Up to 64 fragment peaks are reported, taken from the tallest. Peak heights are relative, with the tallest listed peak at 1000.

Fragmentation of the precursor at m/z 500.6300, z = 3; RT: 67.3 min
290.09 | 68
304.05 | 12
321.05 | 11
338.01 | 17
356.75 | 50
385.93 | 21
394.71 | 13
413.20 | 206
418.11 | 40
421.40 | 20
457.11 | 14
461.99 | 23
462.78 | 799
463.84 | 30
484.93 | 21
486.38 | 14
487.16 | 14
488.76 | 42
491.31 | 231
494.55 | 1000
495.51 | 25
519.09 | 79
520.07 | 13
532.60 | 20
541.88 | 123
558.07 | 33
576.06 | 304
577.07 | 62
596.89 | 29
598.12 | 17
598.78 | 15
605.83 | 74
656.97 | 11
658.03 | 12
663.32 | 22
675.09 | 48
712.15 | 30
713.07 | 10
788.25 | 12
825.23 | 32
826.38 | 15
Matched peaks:
mz,ion
290.09,y2
418.11,y3
519.09,y4
576.06,y5
675.09,y6
712.15,b6
356.75,b6^2
825.23,b7
413.20,b7^2
462.78,b8^2
491.31,b9^2
541.88,b10^2
605.83,b11^2
663.32,b12^2
558.07,y5-18
494.55,precursor-18^3
520.07,y4+i
577.07,y5+i
713.07,b6+i
826.38,b7+i
Proposed peptide: (tmt)-GGLALALVGTQDR
Estimated probability: 0.99
Modified residues: a TMT 6/10/11-plex tag on the N-terminus; Chemical formula: C62[13C]4H115N18[15N]O20; Precursor mass error: +0.8 ppm; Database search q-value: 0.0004; Protein match: Arf-GAP with GTPase, ANK repeat and PH domain-containing protein 2 (Agap2, Q3UHD9); Protein positions: 500-512; Taxon: Mus musculus; Residues the ladder does not order: G1-A6

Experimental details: Sample from Mus musculus. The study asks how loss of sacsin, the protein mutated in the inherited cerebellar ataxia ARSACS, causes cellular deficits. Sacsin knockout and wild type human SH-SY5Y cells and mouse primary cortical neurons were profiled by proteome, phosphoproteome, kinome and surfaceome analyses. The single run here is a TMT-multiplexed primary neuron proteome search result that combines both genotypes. The proteins had been digested by trypsin. Frag. method: CID. Fragment m/z values are accurate only to about 0.5.